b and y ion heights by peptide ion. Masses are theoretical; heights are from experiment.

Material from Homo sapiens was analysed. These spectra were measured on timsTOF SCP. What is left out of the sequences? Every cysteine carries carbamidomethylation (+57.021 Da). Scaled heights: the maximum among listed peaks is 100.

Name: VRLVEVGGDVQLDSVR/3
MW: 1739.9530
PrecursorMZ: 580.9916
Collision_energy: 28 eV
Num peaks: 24
348.724 71 b6 2+
359.198 70 y6 2+
361.219 64 y3
369.261 29 b3
408.732 36 y7 2+
463.259 39 b9 2+
468.329 38 b4
476.246 65 y4
512.793 28 b10 2+
572.801 51 y11 2+
589.330 100 y5
597.372 46 b5
637.323 16 y12 2+
696.440 32 b6
717.389 88 y6
753.462 23 b7
810.483 28 b8
816.457 25 y7
925.510 54 b9
931.484 20 y8
988.506 29 y9
1024.579 29 b10
1045.527 20 y10
1152.637 8 b11

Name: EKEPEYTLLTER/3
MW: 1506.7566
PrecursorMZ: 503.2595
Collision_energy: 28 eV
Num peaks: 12
387.187 33 b3
405.209 100 y3
439.201 85 b7 2+
518.293 49 y4
552.285 53 b9 2+
613.283 69 b5
631.377 36 y5
667.330 24 b11 2+
732.425 19 y6
776.346 42 b6
877.394 23 b7
895.488 15 y7

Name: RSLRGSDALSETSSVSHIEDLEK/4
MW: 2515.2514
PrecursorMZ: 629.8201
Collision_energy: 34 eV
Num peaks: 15
386.707 75 b7 2+
389.239 49 y3
442.230 59 y7 2+
504.266 5 y4
522.283 100 b10 2+
586.805 72 b11 2+
633.309 49 y5
680.844 40 b13 2+
724.360 60 b14 2+
746.393 40 y6
772.406 38 b7
817.411 59 b16 2+
883.452 54 y7
970.484 29 y8
1043.559 5 b10

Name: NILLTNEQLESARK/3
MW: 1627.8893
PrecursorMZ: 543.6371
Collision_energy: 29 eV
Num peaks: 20
228.134 47 b2
303.214 29 y2
341.218 32 b3
352.208 47 y6 2+
374.251 30 y3
416.238 16 y7 2+
461.283 59 y4
480.759 21 y8 2+
537.781 44 y9 2+
588.304 63 y10 2+
590.326 51 y5
644.846 53 y11 2+
701.388 100 y12 2+
703.410 32 y6
798.436 8 b7
831.468 35 y7
960.511 25 y8
1074.554 32 y9
1175.601 12 y10
1288.686 25 y11

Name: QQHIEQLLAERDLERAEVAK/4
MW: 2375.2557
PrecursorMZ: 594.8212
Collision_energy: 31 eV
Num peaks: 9
394.183 40 b3
458.267 77 y8 2+
593.831 100 y10 2+
636.310 31 b5
658.352 51 y11 2+
673.399 41 y6
693.870 44 y12 2+
935.505 45 y16 2+
1030.530 30 b17 2+

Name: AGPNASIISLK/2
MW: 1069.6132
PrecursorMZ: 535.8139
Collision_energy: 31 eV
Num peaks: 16
260.197 3 y2
340.162 22 b4
347.229 66 y3
411.199 14 b5
460.313 48 y4
498.231 15 b6
573.397 35 y5
611.315 6 b7
660.429 100 y6
724.399 7 b8
731.466 71 y7
811.431 6 b9
845.509 54 y8
924.515 4 b10
942.562 9 y9
999.583 8 y10

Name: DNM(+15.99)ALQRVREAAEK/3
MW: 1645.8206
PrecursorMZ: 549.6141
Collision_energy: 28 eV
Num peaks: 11
377.113 64 b3
448.150 56 b4
543.804 93 y9 2+
547.272 60 y5
550.785 9 b9 2+
600.346 88 y10 2+
635.865 100 y11 2+
686.344 89 b12 2+
709.383 8 y12 2+
750.865 85 b13 2+
845.393 43 b7

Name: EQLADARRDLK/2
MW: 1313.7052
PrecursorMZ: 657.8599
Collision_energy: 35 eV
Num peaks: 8
258.108 100 b2
371.193 61 b3
375.224 68 y3
531.325 77 y4
557.257 53 b5
687.426 72 y5
758.463 89 y6
940.496 78 b8

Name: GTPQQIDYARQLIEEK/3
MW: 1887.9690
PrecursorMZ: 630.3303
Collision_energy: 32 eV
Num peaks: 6
276.155 44 y2
625.330 87 b6
689.372 82 y11 2+
753.402 100 y12 2+
817.431 7 y13 2+
865.957 92 y14 2+

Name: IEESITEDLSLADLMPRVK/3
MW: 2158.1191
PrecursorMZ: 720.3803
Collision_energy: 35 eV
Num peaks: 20
372.177 50 b3
372.233 100 y6 2+
459.209 72 b4
499.335 53 y4
565.324 72 y10 2+
572.293 53 b5
621.866 5 y11 2+
630.376 35 y5
743.460 64 y6
743.900 5 y13 2+
794.424 57 y14 2+
802.383 35 b7
850.966 49 y15 2+
858.487 52 y7
894.482 66 y16 2+
917.410 43 b8
929.524 34 y8
959.004 67 y17 2+
1030.494 66 b9
1242.724 38 y11

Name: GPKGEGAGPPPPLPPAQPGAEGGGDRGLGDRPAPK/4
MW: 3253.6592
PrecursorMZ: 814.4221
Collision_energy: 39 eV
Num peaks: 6
654.321 87 b8
751.373 68 b9
853.932 86 y18 2+
887.468 100 b20 2+
1002.006 62 y21 2+
1155.601 86 y24 2+

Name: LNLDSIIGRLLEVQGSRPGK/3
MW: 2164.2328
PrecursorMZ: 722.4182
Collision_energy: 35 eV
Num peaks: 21
228.134 59 b2
301.187 100 y3
341.218 45 b3
365.204 43 y7 2+
456.245 40 b4
479.259 64 y9 2+
543.277 29 b5
544.320 63 y5
601.342 23 y6
656.361 62 b6
698.905 63 y13 2+
729.400 56 y7
755.447 82 y14 2+
769.445 34 b7
811.989 47 y15 2+
828.469 43 y8
855.505 66 y16 2+
913.018 34 y17 2+
957.511 5 y9
969.560 43 y18 2+
1010.071 46 b19 2+

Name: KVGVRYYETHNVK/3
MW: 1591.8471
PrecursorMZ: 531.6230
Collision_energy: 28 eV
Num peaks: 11
497.283 29 y4
548.793 47 b9 2+
598.331 26 y5
617.322 33 b10 2+
654.838 43 y10 2+
674.344 100 b11 2+
683.349 98 y11 2+
723.878 35 b12 2+
727.373 45 y6
732.883 80 y12 2+
890.437 6 y7

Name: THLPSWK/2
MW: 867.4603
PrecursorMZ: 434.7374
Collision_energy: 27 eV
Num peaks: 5
333.192 87 y2
352.198 100 b3
420.224 57 y3
517.277 89 y4
630.361 70 y5